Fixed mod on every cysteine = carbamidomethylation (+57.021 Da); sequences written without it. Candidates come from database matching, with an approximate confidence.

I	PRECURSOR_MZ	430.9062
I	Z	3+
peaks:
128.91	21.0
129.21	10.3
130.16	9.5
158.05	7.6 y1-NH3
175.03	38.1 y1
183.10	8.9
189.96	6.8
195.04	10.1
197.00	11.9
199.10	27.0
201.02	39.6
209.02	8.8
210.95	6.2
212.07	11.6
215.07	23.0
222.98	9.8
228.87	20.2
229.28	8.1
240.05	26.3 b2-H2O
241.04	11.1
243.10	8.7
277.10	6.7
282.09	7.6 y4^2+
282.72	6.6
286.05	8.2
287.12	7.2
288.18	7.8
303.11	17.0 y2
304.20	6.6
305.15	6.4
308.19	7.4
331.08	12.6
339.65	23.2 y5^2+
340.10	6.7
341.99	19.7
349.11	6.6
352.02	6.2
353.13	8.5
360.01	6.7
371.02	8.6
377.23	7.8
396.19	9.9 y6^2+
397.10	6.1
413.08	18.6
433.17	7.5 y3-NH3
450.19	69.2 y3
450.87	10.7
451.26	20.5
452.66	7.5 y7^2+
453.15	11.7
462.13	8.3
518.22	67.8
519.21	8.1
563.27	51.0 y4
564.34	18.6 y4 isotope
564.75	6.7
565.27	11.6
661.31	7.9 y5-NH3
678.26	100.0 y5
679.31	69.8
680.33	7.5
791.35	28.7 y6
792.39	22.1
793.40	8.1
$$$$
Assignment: EQELIDIFKR
Confidence: 99%
Other possibilities: none found
Modifications: none | Share of listed intensity explained: 39% | Bonds covered: 7 of 9 | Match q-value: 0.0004 | Precursor neutral mass: 1289.697 Da

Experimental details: The sample was sourced from Trichodesmium erythraeum IMS101. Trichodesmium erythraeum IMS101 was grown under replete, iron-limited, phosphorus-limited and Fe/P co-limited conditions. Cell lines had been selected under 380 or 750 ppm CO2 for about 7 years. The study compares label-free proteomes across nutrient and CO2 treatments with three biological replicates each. Experimental condition: strain: IMS101. For digestion, trypsin was used. The spectra were recorded on Orbitrap Fusion. Fragment m/z values are accurate only to about 0.5.